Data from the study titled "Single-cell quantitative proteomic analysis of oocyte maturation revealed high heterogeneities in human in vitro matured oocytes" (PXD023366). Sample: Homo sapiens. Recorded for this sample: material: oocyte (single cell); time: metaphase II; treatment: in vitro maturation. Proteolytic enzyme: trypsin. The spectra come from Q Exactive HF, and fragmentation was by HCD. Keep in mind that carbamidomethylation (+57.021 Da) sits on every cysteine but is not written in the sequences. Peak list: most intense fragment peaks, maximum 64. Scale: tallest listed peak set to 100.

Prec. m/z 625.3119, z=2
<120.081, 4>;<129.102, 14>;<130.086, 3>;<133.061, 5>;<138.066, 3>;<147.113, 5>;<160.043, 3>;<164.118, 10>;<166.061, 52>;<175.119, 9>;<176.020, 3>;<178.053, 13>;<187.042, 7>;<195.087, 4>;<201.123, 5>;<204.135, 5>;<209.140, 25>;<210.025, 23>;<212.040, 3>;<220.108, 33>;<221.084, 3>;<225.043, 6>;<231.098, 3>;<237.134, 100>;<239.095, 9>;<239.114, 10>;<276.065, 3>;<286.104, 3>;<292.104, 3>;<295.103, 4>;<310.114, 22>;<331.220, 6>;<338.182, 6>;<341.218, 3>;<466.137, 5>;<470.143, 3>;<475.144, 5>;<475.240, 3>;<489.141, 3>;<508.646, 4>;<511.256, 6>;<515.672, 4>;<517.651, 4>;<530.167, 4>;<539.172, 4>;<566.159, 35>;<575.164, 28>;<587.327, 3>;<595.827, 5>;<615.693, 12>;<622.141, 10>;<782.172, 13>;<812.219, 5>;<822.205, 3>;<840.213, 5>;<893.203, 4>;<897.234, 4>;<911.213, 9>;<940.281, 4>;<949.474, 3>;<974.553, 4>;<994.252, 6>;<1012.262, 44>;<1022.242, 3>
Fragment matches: y1 +K 147.113, y2 +G 204.135, y9 974.553, b2 +DC 276.065, y1-18 129.102, y1-17 130.086
Candidate sequences:
* DCTEALKLDGK (high)
Mods: only the fixed ones; Monoisotopic mass: 1248.6020 Da; Precursor mass error: +5.8 ppm; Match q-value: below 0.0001; From protein: Mitochondrial import receptor subunit TOM34 (TOMM34, Q15785); Protein positions: 249-259; Order taken from the database: D1-C2, T3-D9